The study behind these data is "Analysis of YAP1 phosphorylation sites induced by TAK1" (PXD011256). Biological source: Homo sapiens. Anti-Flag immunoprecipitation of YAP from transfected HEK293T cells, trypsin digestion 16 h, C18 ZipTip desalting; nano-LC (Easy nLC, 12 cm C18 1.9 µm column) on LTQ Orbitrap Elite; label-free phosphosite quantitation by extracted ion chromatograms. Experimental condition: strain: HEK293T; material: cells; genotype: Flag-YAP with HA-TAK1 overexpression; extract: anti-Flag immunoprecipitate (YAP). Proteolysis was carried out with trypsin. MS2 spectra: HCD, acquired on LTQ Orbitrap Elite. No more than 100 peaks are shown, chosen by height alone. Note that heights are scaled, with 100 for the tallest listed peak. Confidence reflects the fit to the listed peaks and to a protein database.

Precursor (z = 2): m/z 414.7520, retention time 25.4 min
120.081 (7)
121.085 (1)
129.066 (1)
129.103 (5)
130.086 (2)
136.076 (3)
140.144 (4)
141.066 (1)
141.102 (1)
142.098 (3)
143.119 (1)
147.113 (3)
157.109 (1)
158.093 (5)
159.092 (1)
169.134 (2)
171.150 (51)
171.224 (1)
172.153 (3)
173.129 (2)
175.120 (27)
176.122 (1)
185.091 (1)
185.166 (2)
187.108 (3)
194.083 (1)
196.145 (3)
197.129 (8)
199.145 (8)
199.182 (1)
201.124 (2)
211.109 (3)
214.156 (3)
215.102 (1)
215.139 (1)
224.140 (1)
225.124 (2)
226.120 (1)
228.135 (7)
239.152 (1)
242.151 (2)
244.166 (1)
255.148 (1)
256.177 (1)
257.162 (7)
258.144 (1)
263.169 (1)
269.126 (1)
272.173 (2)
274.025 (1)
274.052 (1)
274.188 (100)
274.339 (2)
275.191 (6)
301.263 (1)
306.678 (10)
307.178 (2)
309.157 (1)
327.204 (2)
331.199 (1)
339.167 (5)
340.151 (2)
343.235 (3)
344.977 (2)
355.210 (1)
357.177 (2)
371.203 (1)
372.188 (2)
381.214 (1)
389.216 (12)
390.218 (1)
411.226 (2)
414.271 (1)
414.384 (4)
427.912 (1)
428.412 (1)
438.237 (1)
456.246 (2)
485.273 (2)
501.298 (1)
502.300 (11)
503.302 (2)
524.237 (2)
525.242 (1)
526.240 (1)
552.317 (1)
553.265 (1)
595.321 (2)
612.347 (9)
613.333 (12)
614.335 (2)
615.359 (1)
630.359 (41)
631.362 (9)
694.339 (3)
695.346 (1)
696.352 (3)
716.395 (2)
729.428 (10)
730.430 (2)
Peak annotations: y1 at 175.120, y2 at 274.188, y3 at 389.216, y4 at 502.300, y5 at 630.359, y6 at 729.428, b2 at 199.145, b3 at 327.204, y1-H2O at 157.109, y1-NH3 at 158.093, y2-H2O at 256.177, y2-NH3 at 257.162, y3-H2O at 371.203, y3-NH3 at 372.188, y4-NH3 at 485.273, y5-H2O at 612.347, y5-NH3 at 613.333, y5-H2O^2 at 306.678, a2 at 171.150, int DV-CO at 187.108, int QL-CO at 214.156, int DV at 215.102, int VQ at 228.135, int QL at 242.151, int QLD at 357.177, int VQLD at 456.246, a2 13C at 172.153, y1 13C at 176.122, y2 13C at 275.191, y5-H2O^2 13C at 307.178, y3 13C at 390.218, y4 13C at 503.302, y5-NH3 13C at 614.335, y5 13C at 631.362, y6 13C at 730.430
Leading candidate: VVQLDVR
ID confidence: 99%
Other contenders: none close
Monoisotopic mass: 827.4865 Da
Share of listed intensity explained: 77%
Bonds covered: 6 of 6
Protein match: Apoptosis-inducing factor 1, mitochondrial (AIFM1, O95831)
Protein positions: 233-239
Species: Homo sapiens
Precursor neutral mass: 827.489 Da
Residues the ladder does not order: none